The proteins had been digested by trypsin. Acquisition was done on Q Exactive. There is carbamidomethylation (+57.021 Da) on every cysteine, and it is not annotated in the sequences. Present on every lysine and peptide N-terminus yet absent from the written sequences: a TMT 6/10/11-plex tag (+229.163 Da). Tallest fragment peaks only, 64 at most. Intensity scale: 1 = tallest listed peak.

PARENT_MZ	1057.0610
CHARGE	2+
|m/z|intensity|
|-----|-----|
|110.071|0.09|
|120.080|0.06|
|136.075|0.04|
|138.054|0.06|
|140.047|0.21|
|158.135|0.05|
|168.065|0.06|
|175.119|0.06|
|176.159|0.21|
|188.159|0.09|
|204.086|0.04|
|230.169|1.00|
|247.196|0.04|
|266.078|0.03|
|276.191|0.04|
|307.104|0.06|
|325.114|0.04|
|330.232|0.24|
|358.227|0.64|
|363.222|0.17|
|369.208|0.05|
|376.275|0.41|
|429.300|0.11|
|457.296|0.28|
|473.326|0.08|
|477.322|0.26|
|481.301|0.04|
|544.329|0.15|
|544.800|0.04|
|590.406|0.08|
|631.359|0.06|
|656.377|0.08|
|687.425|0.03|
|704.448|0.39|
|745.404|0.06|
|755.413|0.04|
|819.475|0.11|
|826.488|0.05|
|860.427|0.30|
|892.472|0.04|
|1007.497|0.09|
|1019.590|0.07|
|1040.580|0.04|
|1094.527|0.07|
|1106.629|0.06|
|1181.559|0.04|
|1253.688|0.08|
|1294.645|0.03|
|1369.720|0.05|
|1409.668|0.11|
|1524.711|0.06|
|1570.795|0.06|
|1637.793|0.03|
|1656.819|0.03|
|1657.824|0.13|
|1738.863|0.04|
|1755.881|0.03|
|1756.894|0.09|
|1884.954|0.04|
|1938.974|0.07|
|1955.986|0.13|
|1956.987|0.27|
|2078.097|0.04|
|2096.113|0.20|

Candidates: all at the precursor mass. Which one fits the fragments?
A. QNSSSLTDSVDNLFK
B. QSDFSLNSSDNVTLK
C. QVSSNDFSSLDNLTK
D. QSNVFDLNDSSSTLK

QVSSNDFSSLDNLTK, candidate C. Matches among the b and y ions: 3 for A, 4 for B, 21 for C and 4 for D.

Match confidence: 99%
Peak labels:
* 120.080 = F immonium
* 230.169 = intact tag
* 330.232 = a1
* 358.227 = b1
* 376.275 = y1
* 429.300 = a2
* 457.296 = b2
* 477.322 = y2
* 544.329 = b3
* 590.406 = y3
* 631.359 = b4
* 687.425 = y4-NH3
* 704.448 = y4
* 745.404 = b5
* 819.475 = y5
* 860.427 = b6
* 1007.497 = b7
* 1019.590 = y7
* 1094.527 = b8
* 1106.629 = y8
* 1181.559 = b9
* 1253.688 = y9
* 1294.645 = b10
* 1409.668 = b11
* 1656.819 = y13
* 1738.863 = y14-NH3
* 1755.881 = y14